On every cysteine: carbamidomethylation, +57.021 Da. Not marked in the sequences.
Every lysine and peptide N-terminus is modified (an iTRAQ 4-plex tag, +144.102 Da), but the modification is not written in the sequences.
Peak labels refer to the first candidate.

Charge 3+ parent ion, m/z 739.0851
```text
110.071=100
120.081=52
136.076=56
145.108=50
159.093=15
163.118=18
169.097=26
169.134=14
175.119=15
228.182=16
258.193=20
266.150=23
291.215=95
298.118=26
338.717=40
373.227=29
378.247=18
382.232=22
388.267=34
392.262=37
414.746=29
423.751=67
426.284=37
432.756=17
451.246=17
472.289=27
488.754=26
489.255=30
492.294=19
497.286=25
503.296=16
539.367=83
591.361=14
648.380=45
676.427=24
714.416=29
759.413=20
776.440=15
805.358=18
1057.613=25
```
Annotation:
291.215 → y1
392.262 → y2
591.361 → y4
648.380 → y5
776.440 → y6
1057.613 → y9
426.284 → b3
539.367 → b4
676.427 → b5
338.717 → b5(2+)
382.232 → b6(2+)
432.756 → b7(2+)
503.296 → y3-NH3
759.413 → y6-NH3
373.227 → b6-H2O(2+)
423.751 → b7-H2O(2+)
497.286 → b8-H2O(2+)
169.097 → int PA
110.071 → immonium H
120.081 → immonium F
145.108 → tag ion
Top candidate: PALLHSTFFPALQGAQTK (99%)
PTMs: only the fixed ones
Calculated mass: 2214.2405 Da
Error: -3.2 ppm
Explained intensity: 65%
Bonds covered: 11 of 17
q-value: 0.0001
Precursor neutral mass: 2214.233 Da
Residues whose order the peaks leave open: P1-L3, P10-L12, A15-Q16

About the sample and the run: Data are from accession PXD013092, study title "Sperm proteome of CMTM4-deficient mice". Sample species: Mus musculus. Conditions of this sample: material: sperm; itraq mix: Cmtm4 knockout and wild type. Enzymatic digestion was performed using trypsin. These spectra were measured on Q Exactive.